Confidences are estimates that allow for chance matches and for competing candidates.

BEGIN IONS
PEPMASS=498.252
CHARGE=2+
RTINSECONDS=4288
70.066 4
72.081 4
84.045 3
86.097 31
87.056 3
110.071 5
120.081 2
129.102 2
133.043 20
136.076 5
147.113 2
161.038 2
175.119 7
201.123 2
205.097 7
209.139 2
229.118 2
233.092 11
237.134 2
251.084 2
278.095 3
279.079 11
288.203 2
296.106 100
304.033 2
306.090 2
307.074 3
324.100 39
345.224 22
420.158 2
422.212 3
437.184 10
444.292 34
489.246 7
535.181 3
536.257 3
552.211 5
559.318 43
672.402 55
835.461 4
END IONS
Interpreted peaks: 175.12: y1; 288.20: y2; 345.22: y3; 444.29: y4; 559.32: y5; 672.40: y6; 835.46: y7; 324.10: b2; 437.18: b3; 552.21: b4; 306.09: b2-H2O; 133.04: a1; 296.11: a2; 489.25: p-H2O(2+); 201.12: int LD-CO; 229.12: int LD; 72.08: imm. V; 86.10: imm. L/I; 136.08: imm. Y
Rank 1: C[+57.0215]YLDVGLR
How sure: near certain
Alternatives: -
Elemental formula: C43H70N12O13S | Theoretical neutral mass: 994.4906 Da | Cleavages seen: 7 of 7 | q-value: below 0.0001 | Protein match: Large subunit ribosomal protein L5e (CNAG_02928, J9VMD3) | Residues: 145-152 | Organism: Cryptococcus neoformans | Stretches of unproven order: none

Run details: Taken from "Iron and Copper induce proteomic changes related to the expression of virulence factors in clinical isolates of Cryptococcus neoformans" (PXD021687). Species: Cryptococcus neoformans VNI. Sample details: strain: clinical isolate 2807 (VNI); material: cytoplasmic protein extract of yeast cells; medium: minimal medium. The digesting enzyme was trypsin. Spectra were acquired on Q Exactive HF.